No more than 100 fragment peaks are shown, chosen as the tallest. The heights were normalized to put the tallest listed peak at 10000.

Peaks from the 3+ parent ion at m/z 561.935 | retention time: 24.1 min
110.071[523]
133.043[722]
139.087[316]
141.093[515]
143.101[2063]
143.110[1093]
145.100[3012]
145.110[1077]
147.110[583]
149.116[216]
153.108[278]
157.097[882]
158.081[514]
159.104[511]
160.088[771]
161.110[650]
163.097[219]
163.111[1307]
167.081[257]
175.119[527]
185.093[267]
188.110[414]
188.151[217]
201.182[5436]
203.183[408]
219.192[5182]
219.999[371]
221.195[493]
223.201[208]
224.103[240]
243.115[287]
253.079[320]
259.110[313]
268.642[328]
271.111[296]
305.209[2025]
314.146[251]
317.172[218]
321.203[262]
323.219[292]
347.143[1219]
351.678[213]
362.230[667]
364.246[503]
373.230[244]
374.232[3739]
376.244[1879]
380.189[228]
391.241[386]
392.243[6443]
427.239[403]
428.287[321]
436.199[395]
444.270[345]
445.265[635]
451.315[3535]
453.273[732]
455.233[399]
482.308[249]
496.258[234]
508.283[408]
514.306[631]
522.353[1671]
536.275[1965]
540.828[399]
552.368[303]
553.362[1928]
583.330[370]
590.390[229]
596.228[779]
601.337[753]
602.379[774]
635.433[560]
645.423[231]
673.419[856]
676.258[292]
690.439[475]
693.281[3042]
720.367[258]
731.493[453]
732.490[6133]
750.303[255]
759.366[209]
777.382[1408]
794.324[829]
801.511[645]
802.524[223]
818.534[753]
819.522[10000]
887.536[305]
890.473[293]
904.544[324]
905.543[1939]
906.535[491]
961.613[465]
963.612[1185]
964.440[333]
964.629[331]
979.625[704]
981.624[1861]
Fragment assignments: 175.119 [y1 +R], 436.199 [y3 +TC(+57.02)], 596.228 [y4 +C(+57.02)], 693.281 [y5 +P], 347.143 [y5++], 794.324 [y6 +T], 964.440 [y8 +GI], 376.244 [b1 +(+304.21)-A], 536.275 [b2 +C(+57.02)], 720.367 [b4 +PS], 777.382 [b5 +G], 890.473 [b6 +I], 676.258 [y5-NH3], 759.366 [b5-H2O], 508.283 [a2], 133.043 [C(cam) immonium]
Top hit: (+304.21)-AC(+57.02)PSGITPC(+57.02)TC(+57.02)R [highly likely, 90%]
Modified residues: an iTRAQ 8-plex tag on the N-terminus, carbamidomethylation on C2, carbamidomethylation on C9 and carbamidomethylation on C11 | Molecular formula: C60[13C]7H114N21[15N]O22S3 | From protein: Putative chondroadherin-like protein (C7M84_004348, A0A423TKQ5) | Protein's organism: Penaeus vannamei | Cleavage: one end was not made by the enzyme | Order not fixed by the main ion series: P3-S4, T10-C11

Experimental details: Sample: Penaeus vannamei. The sample: material: hepatopancreas; treatment: white spot syndrome virus infection; time: 12 h post infection. Protease for the digest: trypsin. Run on Q Exactive HF.